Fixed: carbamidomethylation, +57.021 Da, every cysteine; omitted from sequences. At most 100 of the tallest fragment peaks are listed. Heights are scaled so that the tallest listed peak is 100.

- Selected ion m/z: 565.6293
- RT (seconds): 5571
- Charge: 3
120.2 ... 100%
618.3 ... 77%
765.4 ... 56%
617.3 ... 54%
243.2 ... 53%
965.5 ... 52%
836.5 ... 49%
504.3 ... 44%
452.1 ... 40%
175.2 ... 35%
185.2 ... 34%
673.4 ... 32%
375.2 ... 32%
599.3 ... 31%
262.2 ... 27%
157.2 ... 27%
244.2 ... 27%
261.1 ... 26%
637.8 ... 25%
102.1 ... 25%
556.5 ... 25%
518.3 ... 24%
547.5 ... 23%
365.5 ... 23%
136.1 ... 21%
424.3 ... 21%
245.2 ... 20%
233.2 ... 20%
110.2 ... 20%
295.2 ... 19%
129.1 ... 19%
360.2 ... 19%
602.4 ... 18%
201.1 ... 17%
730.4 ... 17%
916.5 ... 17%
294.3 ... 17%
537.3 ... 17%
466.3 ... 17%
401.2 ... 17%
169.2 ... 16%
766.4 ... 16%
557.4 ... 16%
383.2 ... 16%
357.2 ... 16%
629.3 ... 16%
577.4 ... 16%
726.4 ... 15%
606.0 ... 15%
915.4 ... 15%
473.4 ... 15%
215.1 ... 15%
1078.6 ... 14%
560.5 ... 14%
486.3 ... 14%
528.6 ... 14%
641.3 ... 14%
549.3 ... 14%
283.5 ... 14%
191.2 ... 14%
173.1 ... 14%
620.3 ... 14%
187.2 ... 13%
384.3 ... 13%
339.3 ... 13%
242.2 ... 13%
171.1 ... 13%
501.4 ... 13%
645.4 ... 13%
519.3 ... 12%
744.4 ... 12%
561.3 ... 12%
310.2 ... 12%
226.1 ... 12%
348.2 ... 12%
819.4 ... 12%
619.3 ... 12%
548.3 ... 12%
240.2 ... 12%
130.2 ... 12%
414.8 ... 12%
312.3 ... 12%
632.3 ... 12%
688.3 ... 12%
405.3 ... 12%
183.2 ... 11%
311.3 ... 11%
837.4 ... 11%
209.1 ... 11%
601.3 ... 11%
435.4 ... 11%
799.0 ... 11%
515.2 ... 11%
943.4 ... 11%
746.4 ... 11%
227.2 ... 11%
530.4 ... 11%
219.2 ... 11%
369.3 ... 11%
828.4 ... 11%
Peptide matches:
#1 IGSPYVIEAFNELSR, very high
PTMs: none | Formula: C77H119N19O24 | Calculated mass: 1693.8675 Da | Cleavages seen: 11 of 14 | Residues whose order the peaks leave open: I1-G2, S3-Y5
Peak identities: 120.2 = immonium F, 136.1 = immonium Y, 157.2 = y1-H2O, 171.1 = b2, 175.2 = y1, 240.2 = b3-H2O, 262.2 = y2, 375.2 = y3, 486.3 = y4-H2O, 504.3 = y4, 518.3 = b5, 599.3 = b6-H2O, 601.3 = y5-NH3, 617.3 = b6, 618.3 = y5, 619.3 = y5 iso1, 730.4 = b7, 765.4 = y6, 766.4 = y6 iso1, 836.5 = y7, 837.4 = y7 iso1, 965.5 = y8, 1078.6 = y9

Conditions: Sample origin: Salmonella phage SPN3US. The sample: material: cells; medium: M9CA medium with glucose. Enzymatic digestion was performed using trypsin. Measurements were performed with Orbitrap Fusion Lumos as the instrument. The fragment scans are low resolution (about ±0.5 m/z).